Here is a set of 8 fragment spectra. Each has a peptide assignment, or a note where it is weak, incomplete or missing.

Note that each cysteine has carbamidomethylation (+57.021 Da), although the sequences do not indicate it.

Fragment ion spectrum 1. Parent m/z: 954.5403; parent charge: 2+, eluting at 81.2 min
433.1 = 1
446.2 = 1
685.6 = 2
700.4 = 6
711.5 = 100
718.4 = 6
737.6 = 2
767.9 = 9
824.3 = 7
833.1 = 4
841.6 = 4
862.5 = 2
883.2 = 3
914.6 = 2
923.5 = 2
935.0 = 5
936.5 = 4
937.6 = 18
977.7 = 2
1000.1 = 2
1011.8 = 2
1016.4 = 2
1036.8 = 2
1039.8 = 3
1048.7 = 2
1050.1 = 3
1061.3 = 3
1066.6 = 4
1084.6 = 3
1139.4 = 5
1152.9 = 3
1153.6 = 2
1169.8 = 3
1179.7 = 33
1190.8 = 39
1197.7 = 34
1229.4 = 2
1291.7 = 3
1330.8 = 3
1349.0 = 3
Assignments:
767.9	y14-H2O²⁺
824.3	b8-NH3
841.6	b8
1048.7	y10-H2O
1066.6	y10
1139.4	b11
1291.7	b13-H2O
What it could be:
  LGAICRAVAVKVAEGQHK isolated at M+1 (0.40)

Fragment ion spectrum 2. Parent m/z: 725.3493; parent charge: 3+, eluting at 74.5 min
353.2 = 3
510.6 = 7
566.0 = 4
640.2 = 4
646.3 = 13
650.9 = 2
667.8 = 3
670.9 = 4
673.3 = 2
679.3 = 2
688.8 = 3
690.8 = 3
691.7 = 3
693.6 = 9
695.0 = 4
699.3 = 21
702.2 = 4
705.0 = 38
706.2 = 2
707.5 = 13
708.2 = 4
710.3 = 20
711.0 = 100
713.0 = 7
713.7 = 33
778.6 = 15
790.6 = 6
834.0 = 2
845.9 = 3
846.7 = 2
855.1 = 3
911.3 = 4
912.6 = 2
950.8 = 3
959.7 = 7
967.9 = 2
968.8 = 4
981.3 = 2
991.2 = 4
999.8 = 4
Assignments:
353.2	b3
510.6	y8²⁺
646.3	y15³⁺
699.3	b6-NH3
778.6	y12²⁺
855.1	y13²⁺
What it could be:
  THNLEPYFESFINNLRR with an aluminium ion in place of three protons (+23.958 Da) (unlocalised) (0.40)

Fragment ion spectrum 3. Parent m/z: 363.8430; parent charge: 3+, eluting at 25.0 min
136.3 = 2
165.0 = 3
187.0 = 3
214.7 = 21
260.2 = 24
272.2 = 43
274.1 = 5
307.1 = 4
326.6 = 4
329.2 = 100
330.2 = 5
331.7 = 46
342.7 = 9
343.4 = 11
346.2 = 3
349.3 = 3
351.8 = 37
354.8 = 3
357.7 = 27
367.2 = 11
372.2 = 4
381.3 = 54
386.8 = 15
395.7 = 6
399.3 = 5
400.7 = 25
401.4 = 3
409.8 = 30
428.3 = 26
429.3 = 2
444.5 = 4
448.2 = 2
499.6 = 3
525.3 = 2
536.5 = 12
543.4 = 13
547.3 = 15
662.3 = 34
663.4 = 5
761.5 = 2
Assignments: -
What it could be: unknown

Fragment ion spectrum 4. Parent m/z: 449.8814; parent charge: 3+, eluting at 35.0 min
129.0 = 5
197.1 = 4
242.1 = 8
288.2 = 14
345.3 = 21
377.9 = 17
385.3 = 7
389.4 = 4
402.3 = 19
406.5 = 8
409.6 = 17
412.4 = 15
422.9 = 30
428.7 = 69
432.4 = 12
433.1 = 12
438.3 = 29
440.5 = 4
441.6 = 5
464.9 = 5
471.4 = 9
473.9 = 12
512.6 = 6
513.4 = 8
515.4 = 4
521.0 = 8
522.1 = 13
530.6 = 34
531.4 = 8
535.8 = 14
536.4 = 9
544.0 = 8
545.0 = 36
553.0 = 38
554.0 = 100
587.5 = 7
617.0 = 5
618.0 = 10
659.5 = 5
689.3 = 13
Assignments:
242.1	b2
288.2	y2
345.3	b5²⁺
385.3	y3-NH3
389.4	b3
402.3	y3
409.6	b6²⁺
412.4	y9³⁺
471.4	y7-H2O²⁺
473.9	b7²⁺
530.6	b8²⁺ or y4
554.0	y8²⁺
587.5	b9²⁺
618.0	y9²⁺
659.5	y5
689.3	b5
What it could be:
  IKFEM(ox)EQNLR plus an aluminium ion in place of three protons (+23.958 Da), site not determined (0.90)
Protein match: Keratin, type I cytoskeletal 9 (KRT9, P35527)
Protein positions: 241-250

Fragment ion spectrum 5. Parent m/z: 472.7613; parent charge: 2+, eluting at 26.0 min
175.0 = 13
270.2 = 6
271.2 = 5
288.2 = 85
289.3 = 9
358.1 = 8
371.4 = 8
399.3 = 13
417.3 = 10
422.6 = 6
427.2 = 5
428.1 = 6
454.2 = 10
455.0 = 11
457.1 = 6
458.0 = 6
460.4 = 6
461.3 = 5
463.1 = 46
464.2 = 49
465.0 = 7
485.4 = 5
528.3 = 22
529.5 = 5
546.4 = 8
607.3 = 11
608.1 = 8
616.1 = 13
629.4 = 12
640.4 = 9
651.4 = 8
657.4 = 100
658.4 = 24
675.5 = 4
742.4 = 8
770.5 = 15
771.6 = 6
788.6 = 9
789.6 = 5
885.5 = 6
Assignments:
288.2	y2
371.4	a3
399.3	b3
417.3	y3
464.2	precursor-H2O²⁺
528.3	b4
529.5	b4 M+1
546.4	y4
629.4	a5
640.4	b5-NH3
657.4	b5
658.4	b5 M+1
675.5	y5
770.5	b6
771.6	b6 M+1
788.6	y6
789.6	y6 M+1
What it could be:
  RLEEELR (0.90)
Cleavages seen: 6 of 6

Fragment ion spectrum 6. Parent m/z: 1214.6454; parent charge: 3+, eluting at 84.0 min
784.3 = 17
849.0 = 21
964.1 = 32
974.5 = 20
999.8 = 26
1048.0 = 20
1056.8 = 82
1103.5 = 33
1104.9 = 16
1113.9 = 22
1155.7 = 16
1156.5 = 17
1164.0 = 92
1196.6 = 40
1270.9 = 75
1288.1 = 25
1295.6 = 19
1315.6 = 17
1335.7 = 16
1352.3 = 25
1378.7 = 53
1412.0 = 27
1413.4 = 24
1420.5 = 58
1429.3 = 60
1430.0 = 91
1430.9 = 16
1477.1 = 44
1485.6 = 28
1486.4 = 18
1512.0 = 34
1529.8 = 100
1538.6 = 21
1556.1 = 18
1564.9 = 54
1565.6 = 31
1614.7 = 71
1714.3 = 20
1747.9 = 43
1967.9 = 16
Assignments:
784.3	b8
964.1	y17²⁺
999.8	y18²⁺
1048.0	y19-H2O²⁺
1056.8	y19²⁺
1104.9	y20-H2O²⁺
1113.9	y20²⁺
1164.0	y21²⁺
1196.6	b12-H2O or y11-NH3
1315.6	b13
1335.7	y24²⁺
1430.0	y26²⁺
1512.0	b29-H2O²⁺
1529.8	b15 or y28²⁺
1565.6	y29²⁺
1614.7	y30²⁺
1714.3	y32²⁺
What it could be:
  LTAQVASLTSELTTLN(deam)ATIQQQDQELAGLKQQAK (0.40)
  LTAQ(deam)VASLTSELTTLNATIQQQDQELAGLKQQAK (0.10)
  LTAQVASLTSELTTLNATIQQ(deam)QDQELAGLKQQAK (0.05)
  LTAQVASLTSELTTLNATIQQQ(deam)DQELAGLKQQAK (0.05)

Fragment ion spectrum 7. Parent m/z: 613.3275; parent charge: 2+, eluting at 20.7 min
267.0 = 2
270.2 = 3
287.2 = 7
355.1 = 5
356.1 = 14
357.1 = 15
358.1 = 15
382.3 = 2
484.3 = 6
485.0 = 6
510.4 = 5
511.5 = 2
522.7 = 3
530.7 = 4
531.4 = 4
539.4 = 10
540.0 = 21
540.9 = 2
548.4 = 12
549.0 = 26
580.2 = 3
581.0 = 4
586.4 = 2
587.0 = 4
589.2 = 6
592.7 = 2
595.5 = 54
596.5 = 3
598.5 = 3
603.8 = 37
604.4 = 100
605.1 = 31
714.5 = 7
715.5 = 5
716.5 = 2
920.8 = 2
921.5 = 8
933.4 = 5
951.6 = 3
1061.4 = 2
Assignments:
270.2	b2
357.1	b3
510.4	b4
511.5	b4 M+1
586.4	y5-NH3
604.4	precursor-H2O²⁺
933.4	b8-H2O
951.6	b8
What it could be:
  LRSEIDNVKK with an aluminium ion in place of three protons (+23.958 Da); the site is not settled (0.90)
Protein match: Keratin, type II cytoskeletal 1 (KRT1, P04264)
Protein positions: 408-417

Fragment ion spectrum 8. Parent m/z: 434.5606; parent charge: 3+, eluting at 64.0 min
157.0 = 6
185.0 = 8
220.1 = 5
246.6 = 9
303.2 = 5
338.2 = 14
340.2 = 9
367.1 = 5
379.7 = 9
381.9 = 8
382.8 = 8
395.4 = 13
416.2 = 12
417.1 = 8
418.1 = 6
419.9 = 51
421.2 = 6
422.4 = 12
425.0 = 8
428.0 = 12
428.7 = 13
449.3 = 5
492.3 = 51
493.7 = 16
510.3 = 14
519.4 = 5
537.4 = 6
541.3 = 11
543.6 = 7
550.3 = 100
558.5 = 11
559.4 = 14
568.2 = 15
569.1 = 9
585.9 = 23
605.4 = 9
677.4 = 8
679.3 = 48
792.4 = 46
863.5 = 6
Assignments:
185.0	b2
220.1	y3²⁺
303.2	y5-H2O²⁺
338.2	y2
340.2	b6²⁺
379.7	y6-H2O²⁺
421.2	y3-H2O
428.7	precursor-H2O³⁺
493.7	y8-H2O²⁺
510.3	y4
550.3	y9-H2O²⁺
559.4	y9²⁺
585.9	y10-H2O²⁺
679.3	b6
792.4	b7
863.5	b8
What it could be:
  LALDLEIATYR plus an aluminium ion in place of three protons (+23.958 Da), site not determined (0.80)
  LALDIEIATYR, carrying an aluminium ion in place of three protons (+23.958 Da) at an undetermined site (0.10)

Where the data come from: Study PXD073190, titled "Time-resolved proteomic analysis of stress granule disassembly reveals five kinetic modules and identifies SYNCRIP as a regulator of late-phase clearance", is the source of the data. Species of origin: Homo sapiens. The sample: strain: HEK293T; material: stress granule cores (cells); genotype: Halo-FLAG-G3BP1 expression; treatment: sodium arsenite stress then recovery, VL1 UV crosslinking; dose: 300 µM arsenite, 30 min; extract: anti-FLAG immunoprecipitation of G3BP1-proximal proteins. The protein sample was treated with trypsin for digestion. Acquisition details: instrument LTQ Orbitrap, fragmentation CID. Expect fragment mass errors of up to 0.5 m/z.